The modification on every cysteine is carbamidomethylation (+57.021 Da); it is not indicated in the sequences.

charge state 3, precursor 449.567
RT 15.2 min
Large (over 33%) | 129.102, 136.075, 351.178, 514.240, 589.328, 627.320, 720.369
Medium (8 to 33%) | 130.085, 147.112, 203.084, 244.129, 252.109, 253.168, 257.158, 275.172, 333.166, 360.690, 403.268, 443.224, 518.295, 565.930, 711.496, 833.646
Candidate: HNVYIMADKQK (confidence 0.99)
Formula: C59H95N17O17S
Matched intensity: 93%
Bonds covered: 9 of 10
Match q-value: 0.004
Species: Aequorea victoria
Stretches of unproven order: H1-N2
Matched peaks: y1 +K (147.112), y2 +Q (275.172), y3 +K (403.268), y4 +D (518.295), y5 +A (589.328), y6 +M (720.369), y6++ (360.690), b2 +HN (252.109), b3 +V (351.178), b4 +Y (514.240), b5 +I (627.320), y1-H2O (129.102), y1-NH3 (130.085), y2-H2O (257.158), b3-H2O (333.166), int MA (203.084), int DK (244.129), int ADKQ (443.224), Imm-Y (136.075)

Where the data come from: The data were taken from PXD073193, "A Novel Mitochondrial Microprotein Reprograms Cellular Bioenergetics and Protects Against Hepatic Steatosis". Species sampled: Homo sapiens. The protein sample was treated with trypsin for digestion. Run on Orbitrap Exploris 480, fragmented with HCD.